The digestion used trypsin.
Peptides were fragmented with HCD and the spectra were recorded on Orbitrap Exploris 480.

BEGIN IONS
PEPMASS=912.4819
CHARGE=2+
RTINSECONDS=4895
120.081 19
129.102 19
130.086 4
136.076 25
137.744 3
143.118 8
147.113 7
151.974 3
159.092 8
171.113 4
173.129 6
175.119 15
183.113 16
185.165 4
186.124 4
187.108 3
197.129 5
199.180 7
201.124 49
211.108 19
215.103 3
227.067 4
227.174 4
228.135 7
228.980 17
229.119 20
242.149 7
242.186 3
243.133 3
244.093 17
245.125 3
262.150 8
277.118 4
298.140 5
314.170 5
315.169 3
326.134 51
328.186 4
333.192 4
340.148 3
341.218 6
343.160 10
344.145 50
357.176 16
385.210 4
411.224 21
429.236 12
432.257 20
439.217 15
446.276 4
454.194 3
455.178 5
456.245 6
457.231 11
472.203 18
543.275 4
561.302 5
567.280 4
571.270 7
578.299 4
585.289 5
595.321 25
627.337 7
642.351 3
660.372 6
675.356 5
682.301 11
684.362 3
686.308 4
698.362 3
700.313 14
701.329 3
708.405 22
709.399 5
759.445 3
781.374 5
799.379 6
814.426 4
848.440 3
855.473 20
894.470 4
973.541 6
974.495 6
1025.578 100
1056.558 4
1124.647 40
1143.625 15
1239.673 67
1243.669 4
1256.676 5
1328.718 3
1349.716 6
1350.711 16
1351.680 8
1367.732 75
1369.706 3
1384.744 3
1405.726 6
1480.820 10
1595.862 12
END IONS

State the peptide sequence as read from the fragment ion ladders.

The neutral mass calculated from the precursor m/z 912.4819 and charge 2+ is 1822.949 Da.

y-ion series, C-terminus onward, starting at 19.018 (water plus a proton):
y1 175.119: +156.101 = R
y2 262.150: +87.031 = S
y4 432.257: +170.107 = a gap, perhaps A + V, or G + L/I
y5 595.321: +163.064 = Y
y6 708.405: +113.084 = L/I
y7 855.473: +147.068 = F
y9 1025.578: +170.105 = a gap, perhaps A + V, or G + L/I
y10 1124.647: +99.069 = V
y11 1239.673: +115.026 = D
y12 1367.732: +128.059 = Q
y13 1480.820: +113.088 = L/I
Whole peptide (MH+) minus the last y ion: 343.14 = a stretch of undetermined residues

The b series goes from the N-terminus, and its starting value is a proton (1.007):
b2 229.119: +228.112 = a gap, perhaps D + L/I, or E + V, or M + P
b3 344.145: +115.026 = D
b4 457.231: +113.086 = L/I
b5 585.289: +128.058 = Q
b6 700.313: +115.024 = D
b7 799.379: +99.066 = V

Partial sequence: [228.112 Da]DLQDV[170.105 Da]FLY[170.107 Da]SR. L = Leu or Ile.

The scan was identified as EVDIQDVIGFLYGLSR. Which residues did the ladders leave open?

228.112 = EV (calculated 228.111)
170.105 = IG (calculated 170.106)
170.107 = GL (calculated 170.106)
Its calculated mass is 1822.947 Da, and the precursor gives 1822.949.

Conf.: 0.99
Ion assignments:
y9 1025.58
y12 1367.73
y11 1239.67
b3-H2O 326.13
b3 344.15
a2 201.12
y10 1124.65
immonium Y 136.08
y5 595.32
y6 708.41
b2 229.12
y7 855.47
y4 432.26
b2-H2O 211.11
immonium F 120.08
internal DIQD 472.20
internal QD 244.09
y12-NH3 1350.71
internal DIQ 357.18
y1 175.12
b4-H2O 439.22
b6 700.31
a4 429.24
b4 457.23
b6-H2O 682.30
y13 1480.82
internal QDV 343.16
internal IG-CO 143.12
y2 262.15
internal IQ 242.15
b7 799.38
internal VDIQ 456.25
y12-H2O 1349.72
b7-H2O 781.37
b5 585.29
internal VDI 328.19
internal IG 171.11
y5-NH3 578.30
internal DVIG 385.21
b5-H2O 567.28
internal VD-CO 187.11
y2-NH3 245.13
internal VD 215.10